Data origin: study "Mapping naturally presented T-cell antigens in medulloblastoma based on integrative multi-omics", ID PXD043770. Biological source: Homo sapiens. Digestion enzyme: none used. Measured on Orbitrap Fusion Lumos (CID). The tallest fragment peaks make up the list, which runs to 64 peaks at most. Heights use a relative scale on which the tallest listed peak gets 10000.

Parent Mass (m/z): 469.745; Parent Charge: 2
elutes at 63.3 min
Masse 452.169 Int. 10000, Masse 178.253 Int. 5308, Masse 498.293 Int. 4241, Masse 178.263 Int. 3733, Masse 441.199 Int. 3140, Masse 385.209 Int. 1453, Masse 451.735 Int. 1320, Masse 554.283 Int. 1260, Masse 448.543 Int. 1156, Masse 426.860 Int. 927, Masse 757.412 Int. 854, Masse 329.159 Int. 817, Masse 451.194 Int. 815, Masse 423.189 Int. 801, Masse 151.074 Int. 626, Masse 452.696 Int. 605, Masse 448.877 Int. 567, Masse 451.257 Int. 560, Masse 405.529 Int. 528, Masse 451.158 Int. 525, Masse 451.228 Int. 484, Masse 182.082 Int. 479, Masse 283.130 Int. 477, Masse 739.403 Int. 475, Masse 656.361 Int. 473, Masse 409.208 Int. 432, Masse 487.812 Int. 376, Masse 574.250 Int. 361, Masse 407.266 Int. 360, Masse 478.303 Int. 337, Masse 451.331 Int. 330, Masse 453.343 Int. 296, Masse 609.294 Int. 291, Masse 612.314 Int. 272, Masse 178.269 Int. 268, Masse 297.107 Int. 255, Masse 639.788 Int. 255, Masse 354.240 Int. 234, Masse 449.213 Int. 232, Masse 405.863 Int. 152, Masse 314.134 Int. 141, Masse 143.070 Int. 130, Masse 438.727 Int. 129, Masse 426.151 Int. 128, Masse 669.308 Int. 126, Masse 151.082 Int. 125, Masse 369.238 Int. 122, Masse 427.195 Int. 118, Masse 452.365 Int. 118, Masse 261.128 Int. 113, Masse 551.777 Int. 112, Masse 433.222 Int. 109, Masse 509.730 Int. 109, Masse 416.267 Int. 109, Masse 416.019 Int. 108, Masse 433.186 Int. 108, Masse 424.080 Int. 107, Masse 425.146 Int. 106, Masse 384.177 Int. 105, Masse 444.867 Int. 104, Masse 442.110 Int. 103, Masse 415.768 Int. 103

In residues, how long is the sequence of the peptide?
The peptide has 9 residues.

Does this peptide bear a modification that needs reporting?
Modifications to report: none.

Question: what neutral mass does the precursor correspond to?
937.475 Da, the result of (m/z minus 1.00728) times 2.

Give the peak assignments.
b5 = 498.293; y4 = 441.199; b4 = 385.209; y5 = 554.283; b8 = 757.412; y4-H2O = 423.189; y1 = 182.082; y2 = 283.130; b8-H2O = 739.403; b7 = 656.361; y6 = 669.308; y3 = 384.177

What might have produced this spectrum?
1. VGIDLGTTY (99%)

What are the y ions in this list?
y1, y2, y3, y4, y5 and y6.

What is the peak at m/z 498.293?
m/z 498.293 is assigned as b5, that is, the first 5 residues (VGIDL), charge 1+.